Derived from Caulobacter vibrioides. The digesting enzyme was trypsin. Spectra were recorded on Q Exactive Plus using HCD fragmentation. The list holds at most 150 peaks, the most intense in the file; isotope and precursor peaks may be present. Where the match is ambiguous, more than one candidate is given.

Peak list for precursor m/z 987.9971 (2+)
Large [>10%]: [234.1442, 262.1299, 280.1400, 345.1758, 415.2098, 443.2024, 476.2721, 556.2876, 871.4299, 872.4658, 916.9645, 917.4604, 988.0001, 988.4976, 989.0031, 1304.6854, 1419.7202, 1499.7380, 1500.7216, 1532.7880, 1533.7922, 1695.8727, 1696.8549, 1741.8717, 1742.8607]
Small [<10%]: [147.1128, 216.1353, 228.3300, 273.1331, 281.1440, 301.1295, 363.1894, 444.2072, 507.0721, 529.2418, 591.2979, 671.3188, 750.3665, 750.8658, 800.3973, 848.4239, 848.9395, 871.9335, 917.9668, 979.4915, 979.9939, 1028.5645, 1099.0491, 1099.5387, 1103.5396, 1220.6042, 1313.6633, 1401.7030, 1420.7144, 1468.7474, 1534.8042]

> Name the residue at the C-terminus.
Lysine [K].

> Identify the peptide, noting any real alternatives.
AAHYLDFERPIADLESK (prob. 0.99)

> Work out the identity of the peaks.
147.1128 y1 | 234.1442 y2 | 363.1894 y3 | 476.2721 y4 | 591.2979 y5 | 872.4658 y8 | 1028.5645 y9 | 1304.6854 y11 | 1419.7202 y12 | 1532.7880 y13 | 1695.8727 y14 | 848.4239 y14++ | 916.9645 y15++ | 280.1400 b3 | 443.2024 b4 | 556.2876 b5 | 671.3188 b6 | 1103.5396 b9 | 1313.6633 b11 | 1499.7380 b13 | 750.3665 b13++ | 1741.8717 b15 | 871.4299 b15++ | 216.1353 y2-H2O | 345.1758 y3-H2O | 1401.7030 y12-H2O | 262.1299 b3-H2O | 415.2098 a4 | 979.4915 precursor-NH3++ | 988.0001 precursor++ | 273.1331 int. HY-CO | 301.1295 int. HY | 529.2418 int. HYLD | 281.1440 b3 iso1 | 444.2072 b4 iso1 | 750.8658 b13++ iso1 | 871.9335 b15++ iso1 | 917.4604 y15++ iso1 | 917.9668 y15++ iso2 | 979.9939 precursor-NH3++ iso1 | 988.4976 precursor++ iso1 | 989.0031 precursor++ iso2 | 1420.7144 y12 iso1 | 1533.7922 y13 iso1 | 1534.8042 y13 iso2 | 1742.8607 b15 iso1

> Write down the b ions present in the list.
b3, b4, b5, b6, b9, b11, b13 and b15.